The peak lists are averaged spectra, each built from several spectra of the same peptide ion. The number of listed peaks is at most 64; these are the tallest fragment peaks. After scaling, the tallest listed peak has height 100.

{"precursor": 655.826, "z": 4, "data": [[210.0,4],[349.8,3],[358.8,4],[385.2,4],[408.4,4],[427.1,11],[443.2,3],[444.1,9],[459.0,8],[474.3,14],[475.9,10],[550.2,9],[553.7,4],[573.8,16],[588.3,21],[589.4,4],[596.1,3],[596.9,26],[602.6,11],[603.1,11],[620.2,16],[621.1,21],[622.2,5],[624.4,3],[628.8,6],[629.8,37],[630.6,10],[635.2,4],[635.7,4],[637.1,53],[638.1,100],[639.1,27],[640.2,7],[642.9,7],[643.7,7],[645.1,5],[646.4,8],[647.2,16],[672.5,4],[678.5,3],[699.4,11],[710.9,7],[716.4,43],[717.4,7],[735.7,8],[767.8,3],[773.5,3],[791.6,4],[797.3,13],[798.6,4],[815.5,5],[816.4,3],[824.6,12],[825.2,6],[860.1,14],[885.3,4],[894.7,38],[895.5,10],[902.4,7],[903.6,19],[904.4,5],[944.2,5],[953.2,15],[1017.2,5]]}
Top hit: AVVVHAGEDDLGKGGNQASVQNGNAGR 99%
PTMs: none; Elemental formula: C106H174N38O40; Theoretical neutral mass: 2619.2750 Da; Explained intensity: 41%; Cleavages seen: 9 of 26
Annotated peaks: 474.3 [y5]; 550.2 [b17³⁺]; 588.3 [y6]; 589.4 [y6 13C]; 620.2 [y19³⁺]; 637.1 [y13²⁺]; 646.4 [b13²⁺]; 699.4 [y7-NH3]; 716.4 [y7]; 717.4 [y7 13C]; 797.3 [b25³⁺ or y8-H2O]; 815.5 [y8]; 824.6 [b17²⁺]; 860.1 [b18²⁺]; 894.7 [b19-H2O²⁺]; 902.4 [y9]; 903.6 [b19²⁺]; 953.2 [b20²⁺]; 1017.2 [b21²⁺]

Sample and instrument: The sample was prepared from Rattus norvegicus. Ions fragmented via CID. Fragments were measured at unit resolution, so match them within 0.5 m/z.